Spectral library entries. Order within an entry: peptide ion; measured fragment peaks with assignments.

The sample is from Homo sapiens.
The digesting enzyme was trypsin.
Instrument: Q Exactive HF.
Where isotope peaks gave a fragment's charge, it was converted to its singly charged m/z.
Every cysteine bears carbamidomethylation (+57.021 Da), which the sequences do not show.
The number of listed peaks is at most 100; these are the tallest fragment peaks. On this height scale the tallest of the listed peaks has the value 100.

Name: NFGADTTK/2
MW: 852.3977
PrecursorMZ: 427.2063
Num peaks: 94
101.0714 2 internal GA-CO
102.0555 1
105.0663 2
110.0716 13
119.0818 5
120.0810 50 immonium F
129.0661 2 internal GA
129.1024 20 y1-H2O
130.0652 11
130.0864 8 y1-NH3
136.0757 2
147.1128 18 y1
155.0816 2
157.0974 2
158.0924 2
159.0766 1
164.1184 1
172.0758 2
173.1286 2
175.0866 11
175.1190 7
185.0922 3 internal TT-H2O
186.1236 1
187.1078 1
189.1025 2
195.0765 1
199.1078 1
199.1805 1
201.0874 1
201.1236 2
203.1027 1 internal TT
205.0974 2 internal FG
209.1399 5
215.0816 8
216.0981 2
216.1136 1
217.0820 2 internal DT
217.0971 18
230.1133 4
230.1499 4 y2-H2O
232.1405 1
234.1236 66 a2
237.1347 2
243.0764 10
244.0928 2 internal GAD
244.1657 2
245.0919 5 b2-NH3
246.1561 2
248.1604 13 y2
262.1185 8 b2
272.1717 3
285.0867 3
300.1189 2
305.1947 3
312.1553 2
327.1289 2
332.2005 4
345.1407 2 internal GADT
349.2081 18 y3
359.2401 3
361.1823 3 y7-H2O^2
369.7346 1
401.1454 2
401.1743 2
411.1510 2
422.7479 3
446.1880 3
446.2251 4 y4-H2O
464.2351 16 y4
471.1514 7
472.3241 5
473.2833 2
488.2825 1
517.2622 1 y5-H2O
535.2724 18 y5
554.1887 1
556.2732 1
572.1996 1
574.2833 6 y6-H2O
584.3510 8
592.2938 100 y6
609.3835 3
617.3252 4
623.2791 12
637.2245 2
653.3265 1
654.3317 1
704.2853 1
716.3942 5
739.3626 14 y7
749.3466 25
819.3516 40
836.3777 2
853.4525 14
ID confidence: firm

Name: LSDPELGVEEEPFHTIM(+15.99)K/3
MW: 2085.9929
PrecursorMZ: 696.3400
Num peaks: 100
101.0714 5
102.0553 13 immonium E
111.0807 4
113.0599 4
115.0756 7
116.0708 5
120.0809 14 immonium F
123.0806 14
129.1023 25 y1-H2O
130.0863 7 y1-NH3
133.0858 4
136.0757 20
147.1127 19 y1
153.0909 4
155.1064 3
157.0970 3
169.0858 10
171.1128 9
173.1284 29 a2
175.1190 12
181.9643 4
183.1127 14 b2-H2O
185.0919 9
185.1649 15
197.1285 6
199.1077 24
199.1802 22
201.1233 24 b2
213.0867 7
213.1122 6
213.1597 11
214.8454 40
215.1388 10
227.1024 33
227.1753 12
227.4725 4
241.0816 4
243.1337 6
249.1595 6
258.1083 8
262.1395 8
294.1480 12 y2
298.1394 11 b3-H2O
316.1498 4 b3
326.1164 10
340.1860 9 internal PEL
342.1296 27 internal DPE
351.0536 3
351.0862 3
371.1915 3
372.2091 14
382.9189 5
397.2072 5 internal PELG
427.2173 4
440.2623 25
445.2325 4 y7^2
465.2545 3
488.2836 3
496.2767 10 internal PELGV
508.2799 5 y4
512.2350 5
534.2598 4
542.2455 4 b5
561.8006 4
569.3030 10
588.1929 4
606.7978 4 y10-CH4SO^2
629.7920 4 y10-H2O^2
630.3348 4
638.7988 5 y10^2
676.3417 4
682.3887 10
686.8532 7
688.3305 7 y11^2
690.2621 4
727.4075 4
741.3824 3
743.4042 10
754.3622 8
808.4135 4
825.4598 10 y7-CH4SO
854.4307 10
889.4590 19 y7
931.4402 3
943.9434 5 y16^2
1015.4829 11
1018.5020 4 y8
1147.5411 13 y9
1180.6035 4
1258.5809 5 y10-H2O
1317.6086 6
1368.6790 13 y12-CH4SO
1390.7067 100
1432.6779 47 y12
1501.1993 4
1517.7200 7
1545.7590 32 y13
1657.2384 4
1771.8538 63 y15
1825.0417 4
ID confidence: firm

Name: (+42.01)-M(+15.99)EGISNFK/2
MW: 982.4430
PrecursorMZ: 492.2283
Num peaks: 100
101.0600 7
101.0713 8
109.0651 8
110.0715 7
113.0599 6
115.0755 10
120.0809 20 immonium F
123.0807 11
125.0598 6
127.0756 3
128.1071 17
129.0659 3
129.1023 27 y1-H2O
130.0863 12 y1-NH3
131.0703 7
133.0858 5
134.0448 5
136.0757 26
139.0753 8
141.0659 3
143.0703 5
143.1178 5
147.1126 24 y1
148.0426 7
157.0858 4
159.0764 7
162.0582 16 a1
169.0858 9
171.1126 3
173.1284 20
175.1189 8
183.1013 4
183.1490 10
185.1647 10
187.0964 4
190.0531 100 b1
197.1284 5
199.0713 3
201.1233 21
202.0819 4
209.1171 5
211.1439 4
213.0868 4
213.1382 3
213.1448 32
213.1599 3
215.1275 17
217.1334 3
219.1224 3
223.1075 5
228.1340 3
229.1181 3
237.1231 7
246.0448 5
254.1494 4
255.0973 6 b2-CH4SO
267.0286 3
282.1441 4 internal EGI-H2O
288.2025 4
294.1807 17 y2
300.1550 3 internal EGI
301.7473 4
319.0958 3 b2
327.1991 7
364.0714 7
369.1766 4
376.1169 8 b3
380.1669 4
389.0662 3
391.1968 3 y3-NH3
391.2336 10
396.0612 4
408.2238 11 y3
415.1728 4
474.2682 3
478.2299 5 y4-NH3
483.2203 3 parent-H2O^2
495.2560 33 y4
518.2969 8
543.2308 8
586.2722 3
608.3392 5 y5
630.2881 3
632.3395 32
642.2991 9
665.3618 29 y6
715.3362 5
731.4070 5
732.4101 5
741.3524 8
743.3477 5
769.4566 6
772.4295 7
776.3943 20 y7-H2O
794.4037 51 y7
904.4156 5
919.4521 13
996.5226 3
1110.5691 6
1273.6298 14
ID confidence: firm